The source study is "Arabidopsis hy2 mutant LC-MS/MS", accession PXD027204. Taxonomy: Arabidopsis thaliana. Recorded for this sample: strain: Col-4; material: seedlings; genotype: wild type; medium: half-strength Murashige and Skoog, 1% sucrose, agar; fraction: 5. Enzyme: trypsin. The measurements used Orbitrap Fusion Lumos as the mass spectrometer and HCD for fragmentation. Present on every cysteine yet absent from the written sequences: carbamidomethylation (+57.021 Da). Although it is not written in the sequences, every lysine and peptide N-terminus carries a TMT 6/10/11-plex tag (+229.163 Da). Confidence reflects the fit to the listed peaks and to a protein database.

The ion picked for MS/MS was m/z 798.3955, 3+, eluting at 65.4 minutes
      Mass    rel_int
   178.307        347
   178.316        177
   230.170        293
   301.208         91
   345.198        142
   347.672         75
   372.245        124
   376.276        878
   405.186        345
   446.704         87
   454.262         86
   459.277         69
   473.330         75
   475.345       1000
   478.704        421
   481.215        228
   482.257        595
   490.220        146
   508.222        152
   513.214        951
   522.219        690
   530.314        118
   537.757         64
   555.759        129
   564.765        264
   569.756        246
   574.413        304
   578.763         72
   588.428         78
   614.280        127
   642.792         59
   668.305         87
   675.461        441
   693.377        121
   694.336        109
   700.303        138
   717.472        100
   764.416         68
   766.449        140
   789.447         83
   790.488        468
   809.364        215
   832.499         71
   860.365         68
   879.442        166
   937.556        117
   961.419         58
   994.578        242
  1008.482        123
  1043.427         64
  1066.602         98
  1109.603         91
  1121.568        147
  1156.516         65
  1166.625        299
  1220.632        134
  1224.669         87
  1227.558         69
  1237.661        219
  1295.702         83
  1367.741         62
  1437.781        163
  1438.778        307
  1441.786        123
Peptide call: DHPDDM(+15.99)SLAGDGFDTVVK
Estimated confidence: 0.99
Share of listed intensity explained: 69% | From protein: Peroxidase 45 (PER45, Q96522) | Position in protein: 87-104 | Species: Arabidopsis thaliana | Observed mass: 2392.165 Da
Identified fragments:
230.170 tag ion
345.198 b1
347.672 b4++
376.276 y1
405.186 b5++
454.262 a2
475.345 y2
478.704 b6++
482.257 b2
513.214 b7-H2O++
522.219 b7++
569.756 b8-H2O++
574.413 y3
578.763 b8++
614.280 b9++
642.792 b10++
675.461 y4
694.336 b4
700.303 b11++
790.488 y5
809.364 b5
937.556 y6
994.578 y7
1043.427 b7
1109.603 y8
1156.516 b8
1166.625 y9
1220.632 y10-NH3
1227.558 b9
1237.661 y10
1437.781 y12
Probable co-eluting peptide: AASAYADELVK (2+), giving b2 372.245, b3 459.277, b4 530.314, y3 588.428, b5 693.377, y4 717.472, b6 764.416, y5 832.499, b7 879.442, b8 1008.482, y7 1066.602, b9 1121.568, y9 1224.669, y10 1295.702